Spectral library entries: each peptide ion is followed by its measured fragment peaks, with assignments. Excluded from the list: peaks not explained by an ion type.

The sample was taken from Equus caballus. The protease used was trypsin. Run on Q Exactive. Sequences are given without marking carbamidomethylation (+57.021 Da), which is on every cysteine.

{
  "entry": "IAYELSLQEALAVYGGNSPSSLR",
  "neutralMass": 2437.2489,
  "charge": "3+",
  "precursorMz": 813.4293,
  "mz": [101.0716, 102.0556, 136.0760, 143.1183, 157.1341, 171.1132, 173.1291, 175.1194, 185.1289, 201.0873, 201.1238, 207.1132, 221.0927, 235.1080, 242.1504, 258.1088, 272.1243, 293.1136, 329.1471, 364.1506, 477.2346, 542.2954, 559.3212, 559.7901, 646.3507, 659.3441, 677.3550, 760.3942, 817.4179, 874.4395, 1037.5023, 1047.5354, 1118.5762, 1136.5740, 1207.6102],
  "intensity": [8, 17, 100, 11, 14, 4, 6, 25, 26, 4, 4, 6, 9, 12, 7, 12, 8, 11, 7, 10, 14, 6, 26, 7, 14, 24, 6, 6, 19, 71, 52, 10, 11, 19, 15],
  "label": ["Imm-Q", "Imm-E", "Imm-Y", "int AV-CO", "a2", "int AV", "int LS-CO", "y1", "b2", "int EA", "int LS", "int AY-CO", "int YG", "int AY", "int LQ", "int QE", "int SPS", "int YE", "int QEA", "int AYE", "b4", "y5-NH3", "y5", "y11-H2O^2", "y6", "b6-H2O", "b6", "y7", "y8", "y9", "y10", "b9", "b10", "y11", "y12"]
}
P(correct): 0.99